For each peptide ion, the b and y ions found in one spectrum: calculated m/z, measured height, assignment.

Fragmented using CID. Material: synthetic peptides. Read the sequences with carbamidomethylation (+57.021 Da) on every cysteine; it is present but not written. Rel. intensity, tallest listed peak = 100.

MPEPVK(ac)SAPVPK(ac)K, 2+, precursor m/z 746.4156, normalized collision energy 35
317.218 6 y2
358.143 21 b3
414.271 100 y3
469.787 2 y8²⁺
513.340 1 y4
519.321 1 y9²⁺
554.264 5 b5
567.848 42 y10²⁺
610.392 26 y5
632.369 6 y11²⁺
673.363 1 b12²⁺
681.429 40 y6
724.370 15 b6
768.461 30 y7
811.402 5 b7
882.439 16 b8
938.567 17 y8
979.492 1 b9
1037.635 3 y9
1078.560 92 b10
1134.688 63 y10
1175.613 1 b11
1263.731 10 y11
1345.718 9 b12
1360.783 3 y12

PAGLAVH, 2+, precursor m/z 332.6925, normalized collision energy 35
156.077 54 y1
169.097 36 b2
226.119 7 b3
255.145 7 y2
284.166 2 y6²⁺
326.182 39 y3
339.203 6 b4
410.240 22 b5
439.266 4 y4
496.288 100 y5
509.308 29 b6
567.325 44 y6

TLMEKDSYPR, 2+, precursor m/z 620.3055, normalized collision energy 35
215.139 10 b2
272.172 9 y2
346.180 4 b3
383.198 9 y6²⁺
435.235 6 y3
447.719 4 y7²⁺
475.222 7 b4
513.240 100 y8²⁺
522.267 61 y4
569.782 16 y9²⁺
603.317 4 b5
637.294 45 y5
718.344 30 b6
765.389 40 y6
805.376 3 b7
894.432 37 y7
968.439 6 b8
1025.472 38 y8

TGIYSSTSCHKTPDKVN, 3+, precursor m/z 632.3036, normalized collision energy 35
272.160 6 b3
435.224 2 b4
549.772 2 y9²⁺
572.304 5 y5
593.288 5 y10²⁺
611.780 4 b11²⁺
643.812 4 y11²⁺
662.304 5 b12²⁺
673.352 3 y6
687.328 17 y12²⁺
730.844 49 y13²⁺
812.375 100 y14²⁺
832.391 3 b15²⁺
868.917 9 y15²⁺
881.925 5 b16²⁺
897.428 3 y16²⁺

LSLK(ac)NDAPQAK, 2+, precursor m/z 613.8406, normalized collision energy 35
201.123 2 b2
218.150 4 y2
346.208 2 y3
372.188 1 y7²⁺
443.261 76 y4
457.241 9 y8²⁺
484.313 16 b4
505.269 2 b9²⁺
514.298 100 y5
540.788 1 b10²⁺
557.299 13 y10²⁺
598.356 7 b5
629.325 17 y6
713.383 16 b6
743.368 66 y7
784.420 22 b7
913.474 27 y8
1009.531 6 b9
1026.558 6 y9
1080.568 8 b10
1113.590 1 y10

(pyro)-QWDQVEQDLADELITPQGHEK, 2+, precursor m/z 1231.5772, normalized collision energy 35
413.146 13 b3
470.236 10 y4
541.204 27 b4
598.294 3 y5
633.820 1 y11²⁺
640.273 53 b5
669.338 2 y12²⁺
695.347 98 y6
725.880 1 y13²⁺
769.315 22 b6
783.394 2 y14²⁺
796.395 100 y7
847.423 3 y15²⁺
897.374 8 b7
909.479 29 y8
911.945 5 y16²⁺
961.479 6 y17²⁺
1012.401 45 b8
1022.563 29 y9
1025.508 12 y18²⁺
1083.021 2 y19²⁺
1125.485 31 b9
1151.605 45 y10
1158.524 1 b20²⁺
1176.061 1 y20²⁺
1196.522 28 b10
1266.632 32 y11
1311.549 4 b11
1337.670 35 y12
1440.591 11 b12
1450.754 31 y13
1553.675 7 b13
1565.781 19 y14
1666.760 3 b14
1693.839 7 y15
1767.807 4 b15
1822.882 10 y16
1921.950 1 y17

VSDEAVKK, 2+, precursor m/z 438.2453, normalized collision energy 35
147.113 13 y1
187.108 49 b2
275.208 16 y2
287.682 3 y5²⁺
302.135 12 b3
345.195 20 y6²⁺
365.193 3 b7²⁺
374.276 11 y3
388.711 96 y7²⁺
431.177 15 b4
445.313 20 y4
502.214 20 b5
574.356 43 y5
601.283 22 b6
689.383 100 y6
729.378 11 b7
776.415 82 y7

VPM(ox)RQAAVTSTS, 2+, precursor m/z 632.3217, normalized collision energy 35
207.098 5 y2
294.130 3 y3
385.703 7 b7²⁺
395.177 13 y4
435.237 7 b8²⁺
485.761 16 b9²⁺
494.246 13 y5
500.265 5 b4
529.277 21 b10²⁺
534.261 4 y10²⁺
565.283 15 y6
579.800 26 b11²⁺
582.788 27 y11²⁺
699.361 14 b6
770.398 26 b7
869.466 100 b8
920.480 2 y9
970.514 24 b9
1057.546 9 b10
1067.515 2 y10